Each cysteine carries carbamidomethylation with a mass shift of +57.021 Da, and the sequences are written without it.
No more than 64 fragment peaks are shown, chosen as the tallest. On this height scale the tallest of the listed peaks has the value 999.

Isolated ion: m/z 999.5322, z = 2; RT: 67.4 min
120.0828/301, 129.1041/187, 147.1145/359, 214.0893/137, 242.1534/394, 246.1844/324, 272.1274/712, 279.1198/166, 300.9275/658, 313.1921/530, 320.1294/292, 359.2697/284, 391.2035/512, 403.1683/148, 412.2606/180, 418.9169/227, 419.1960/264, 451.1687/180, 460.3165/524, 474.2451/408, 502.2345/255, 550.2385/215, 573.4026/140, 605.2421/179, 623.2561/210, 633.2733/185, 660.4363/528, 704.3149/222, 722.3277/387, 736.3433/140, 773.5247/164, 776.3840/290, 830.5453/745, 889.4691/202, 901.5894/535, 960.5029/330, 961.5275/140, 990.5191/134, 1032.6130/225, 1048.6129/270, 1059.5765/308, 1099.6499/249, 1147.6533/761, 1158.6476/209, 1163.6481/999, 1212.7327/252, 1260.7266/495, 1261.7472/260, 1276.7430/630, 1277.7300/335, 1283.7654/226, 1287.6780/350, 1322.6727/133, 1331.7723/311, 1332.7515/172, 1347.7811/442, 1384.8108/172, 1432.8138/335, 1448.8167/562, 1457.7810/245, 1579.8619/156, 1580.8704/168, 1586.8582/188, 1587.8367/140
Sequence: VGDFMTAIDM(ox)AGLSLTLVK (near certain)
Mods: oxidation on M10
Chemical formula: C88H148N20O28S2
Calculated mass: 1997.0213 Da
Bonds covered: 16 of 18
Protein: DhaKLM operon coactivator DhaQ (CKN69_02455, A0A4R9CMS6)
Residues: 292-310
Neutral mass: 1997.050 Da
Stretches of unproven order: V1-D3
Fragment assignments:
| m/z | ion |
|---|---|
| 120.08 | imm F |
| 129.10 | a2 |
| 147.11 | y1 |
| 242.15 | internal AGL |
| 246.18 | y2 |
| 272.13 | b3 |
| 279.12 | internal FM |
| 320.13 | internal GDF |
| 359.27 | y3 |
| 391.20 | a4 |
| 419.20 | b4 |
| 451.17 | internal GDFM |
| 460.32 | y4 |
| 550.24 | b5 |
| 573.40 | y5 |
| 633.27 | b6-H2O |
| 660.44 | y6 |
| 704.31 | b7-H2O |
| 722.33 | b7 |
| 773.52 | y7 |
| 830.55 | y8 |
| 901.59 | y9 |
| 990.52 | parent-H2O²⁺ |
| 1048.61 | y10 |
| 1099.65 | y11-CH4SO |
| 1163.65 | y11 |
| 1212.73 | y12-CH4SO |
| 1276.74 | y12 |
| 1283.77 | y13-CH4SO |
| 1347.78 | y13 |
| 1448.82 | y14 |
| 1579.86 | y15 |
| 1580.87 | y15+i |

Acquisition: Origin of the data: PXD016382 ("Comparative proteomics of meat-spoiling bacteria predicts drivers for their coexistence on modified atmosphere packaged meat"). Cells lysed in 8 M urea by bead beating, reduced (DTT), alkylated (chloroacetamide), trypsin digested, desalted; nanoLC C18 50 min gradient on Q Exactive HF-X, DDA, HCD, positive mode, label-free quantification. The sample: material: bacterial cells; medium: meat simulation medium; time: exponential growth phase. The peptides come from proteins digested with trypsin. Fragmentation by HCD; spectra measured on Q Exactive HF-X.